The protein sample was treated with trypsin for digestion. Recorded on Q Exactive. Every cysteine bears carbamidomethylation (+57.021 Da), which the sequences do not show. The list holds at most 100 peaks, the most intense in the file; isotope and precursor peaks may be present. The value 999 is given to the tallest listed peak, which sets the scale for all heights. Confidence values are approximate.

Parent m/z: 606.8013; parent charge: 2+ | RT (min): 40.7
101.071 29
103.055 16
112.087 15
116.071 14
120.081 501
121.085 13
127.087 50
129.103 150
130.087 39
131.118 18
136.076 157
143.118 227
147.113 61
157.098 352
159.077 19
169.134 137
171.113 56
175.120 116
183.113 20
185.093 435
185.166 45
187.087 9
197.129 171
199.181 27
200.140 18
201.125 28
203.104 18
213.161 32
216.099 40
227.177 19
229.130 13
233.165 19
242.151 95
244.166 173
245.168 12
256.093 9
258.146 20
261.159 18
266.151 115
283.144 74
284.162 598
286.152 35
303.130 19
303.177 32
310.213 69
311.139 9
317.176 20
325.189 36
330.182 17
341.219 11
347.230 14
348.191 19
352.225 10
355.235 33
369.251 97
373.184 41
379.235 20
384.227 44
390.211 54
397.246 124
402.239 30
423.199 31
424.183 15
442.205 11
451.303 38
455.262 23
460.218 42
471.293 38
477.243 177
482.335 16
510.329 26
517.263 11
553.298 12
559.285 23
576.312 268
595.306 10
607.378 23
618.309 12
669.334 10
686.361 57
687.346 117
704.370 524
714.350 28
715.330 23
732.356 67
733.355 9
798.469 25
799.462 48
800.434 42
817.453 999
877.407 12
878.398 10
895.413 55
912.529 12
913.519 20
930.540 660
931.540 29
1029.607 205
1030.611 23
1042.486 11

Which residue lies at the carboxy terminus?
Lysine [K].

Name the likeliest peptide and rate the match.
1. GIFYNTDGTPK - 99%

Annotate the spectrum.
Imm-F (120.08), Imm-F isotope (121.09), y1-H2O+ (129.10), y1-NH3+ (130.09), Imm-Y (136.08), a2+ (143.12), y1+ (147.11), b2+ (171.11), y2+ (244.17), y2+ isotope (245.17), y4-H2O+ (384.23), y4+ (402.24), y5+ (517.26), y6+ (618.31), y7-H2O+ (714.35), y7-NH3+ (715.33), y7+ (732.36), y7+ isotope (733.36), y8-H2O+ (877.41), y8-NH3+ (878.40), y8+ (895.41), y9+ (1042.49)
Likely interfering peptide: SPVILQVSSGAR/2 at m/z 607.35, with y1+ (175.12), b2+ (185.09), b3+ (284.16), y3+ (303.18), y4+ (390.21), b4+ (397.25), y5+ (477.24), b5+ (510.33), y6+ (576.31), y7+ (704.37), y8+ (817.45), y9+ (930.54), y10+ (1029.61)